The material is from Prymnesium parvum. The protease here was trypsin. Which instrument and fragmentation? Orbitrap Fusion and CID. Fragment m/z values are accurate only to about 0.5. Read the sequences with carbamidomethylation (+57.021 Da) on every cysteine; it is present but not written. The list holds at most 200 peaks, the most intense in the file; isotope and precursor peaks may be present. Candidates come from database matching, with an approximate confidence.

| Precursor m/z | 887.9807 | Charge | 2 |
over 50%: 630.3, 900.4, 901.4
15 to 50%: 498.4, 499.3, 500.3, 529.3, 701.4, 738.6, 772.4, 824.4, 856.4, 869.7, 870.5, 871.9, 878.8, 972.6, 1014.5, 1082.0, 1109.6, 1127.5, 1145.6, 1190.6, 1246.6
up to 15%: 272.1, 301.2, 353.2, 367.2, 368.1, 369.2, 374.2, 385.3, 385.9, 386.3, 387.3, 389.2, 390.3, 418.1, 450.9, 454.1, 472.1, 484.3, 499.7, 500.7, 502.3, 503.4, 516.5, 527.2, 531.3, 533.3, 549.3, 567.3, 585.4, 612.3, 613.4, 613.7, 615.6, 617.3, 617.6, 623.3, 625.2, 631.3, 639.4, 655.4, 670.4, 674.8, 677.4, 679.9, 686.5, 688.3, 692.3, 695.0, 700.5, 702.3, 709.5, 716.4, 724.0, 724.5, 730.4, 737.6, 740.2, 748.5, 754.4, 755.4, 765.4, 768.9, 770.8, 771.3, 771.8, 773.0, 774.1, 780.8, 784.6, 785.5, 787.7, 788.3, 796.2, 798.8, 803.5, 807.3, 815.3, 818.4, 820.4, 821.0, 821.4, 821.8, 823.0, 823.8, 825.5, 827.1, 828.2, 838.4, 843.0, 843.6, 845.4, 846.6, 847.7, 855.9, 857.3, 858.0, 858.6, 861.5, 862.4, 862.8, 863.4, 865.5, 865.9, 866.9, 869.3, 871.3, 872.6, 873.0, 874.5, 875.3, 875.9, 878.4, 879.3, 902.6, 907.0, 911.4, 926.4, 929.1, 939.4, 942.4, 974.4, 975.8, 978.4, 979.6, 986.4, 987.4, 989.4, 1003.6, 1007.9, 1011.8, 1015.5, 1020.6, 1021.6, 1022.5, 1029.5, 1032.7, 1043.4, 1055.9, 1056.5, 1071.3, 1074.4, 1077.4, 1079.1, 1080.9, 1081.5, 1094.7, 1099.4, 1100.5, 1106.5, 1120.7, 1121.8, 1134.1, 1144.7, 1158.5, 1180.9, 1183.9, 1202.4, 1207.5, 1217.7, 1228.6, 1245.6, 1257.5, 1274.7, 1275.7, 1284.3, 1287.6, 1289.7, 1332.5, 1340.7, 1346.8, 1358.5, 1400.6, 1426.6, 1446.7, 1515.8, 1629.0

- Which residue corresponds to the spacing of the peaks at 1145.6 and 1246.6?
  A difference of 101.0 is observed; it matches threonine (T), residue mass 101.0.

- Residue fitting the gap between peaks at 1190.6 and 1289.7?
  Delta = 99.1; match: valine (V) (residue mass 99.1).

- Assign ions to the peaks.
  y5: 529.3
y6: 630.3
y7: 701.4
y8: 772.4
y9: 901.4
y10: 972.6
y12: 1190.6
y13: 1289.7
y14: 1346.8
b6: 585.4
b8: 803.5
b9: 874.5
b10: 1003.6
b11: 1074.4
b12: 1145.6
b13: 1246.6
b16: 1515.8
y6-H2O: 612.3
y6-NH3: 613.4
y8-H2O: 754.4
b6-H2O: 567.3
b8-H2O: 785.5
b9-H2O: 856.4
b11-H2O: 1056.5
b12-H2O: 1127.5
b13-H2O: 1228.6
precursor-H2O^2: 878.8
y6+i: 631.3
y7+i: 702.3

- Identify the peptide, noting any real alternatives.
  TITLGVSMAEAATPTALK
Estimated probability: 99%

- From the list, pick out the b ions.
  b6, b8, b9, b10, b11, b12, b13 and b16.

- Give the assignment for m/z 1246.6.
  At m/z 1246.6 the ion is b13, which denotes the first 13 residues (TITLGVSMAEAAT), charge 1+.

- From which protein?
  Uncharacterized protein (AB1Y20_009366, A0AB34K5G8), residues 197 to 214.

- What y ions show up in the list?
  y5, y6, y7, y8, y9, y10, y12, y13 and y14.